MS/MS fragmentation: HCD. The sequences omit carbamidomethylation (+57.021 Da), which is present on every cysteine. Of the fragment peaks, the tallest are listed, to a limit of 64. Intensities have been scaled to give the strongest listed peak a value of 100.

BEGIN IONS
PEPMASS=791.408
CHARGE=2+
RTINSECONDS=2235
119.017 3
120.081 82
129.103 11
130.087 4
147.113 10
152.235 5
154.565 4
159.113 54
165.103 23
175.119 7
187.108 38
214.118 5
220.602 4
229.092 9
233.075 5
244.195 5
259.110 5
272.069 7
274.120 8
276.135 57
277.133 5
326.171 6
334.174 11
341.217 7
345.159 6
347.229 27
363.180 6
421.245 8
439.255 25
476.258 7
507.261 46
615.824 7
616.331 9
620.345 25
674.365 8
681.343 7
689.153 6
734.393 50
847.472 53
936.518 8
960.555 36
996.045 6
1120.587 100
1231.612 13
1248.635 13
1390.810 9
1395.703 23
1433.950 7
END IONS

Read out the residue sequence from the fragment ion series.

Precursor m/z = 791.408, charge = 2+, neutral mass = 1580.801 Da.

y series, reading in from the C-terminus, initial value water plus a proton (19.018):
y1 147.113: +128.095 = K
y3 347.229: +200.116 = a gap consistent with L/I + S, or T + V
y4 507.261: +160.032 = C(+57.02)
y5 620.345: +113.084 = L/I
y6 734.393: +114.048 = N
y7 847.472: +113.079 = L/I
y8 960.555: +113.083 = L/I
y9 1120.587: +160.032 = C(+57.02)
y10 1248.635: +128.048 = Q
y11 1395.703: +147.068 = F
Taking the last y ion from MH+ leaves 186.11 = a gap consistent with S + V

b fragments, read from the N-terminus, starting with one proton (1.007):
b2 187.108: +186.101 = a gap consistent with S + V
b3 334.174: +147.066 = F

Partial sequence: {186.101}FQCLLNLC{200.116}K. Mass does not tell L from I, so L stands for either.

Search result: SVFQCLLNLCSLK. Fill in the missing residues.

186.101 = SV (calculated 186.100)
200.116 = SL (calculated 200.116)
Peptide mass: 1580.805 Da (calculated).

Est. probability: 99%
Fragment annotation:
120.081 → imm F
129.103 → y1-H2O
130.087 → y1-NH3
147.113 → y1
159.113 → a2
187.108 → b2
274.120 → internal-CL
276.135 → internal-FQ
334.174 → b3
341.217 → internal-LLN
347.229 → y3
507.261 → y4
615.824 → y10-H2O²⁺
616.331 → y10-H2O²⁺ iso1
620.345 → y5
734.393 → y6
847.472 → y7
960.555 → y8
1120.587 → y9
1231.612 → y10-NH3
1248.635 → y10
1395.703 → y11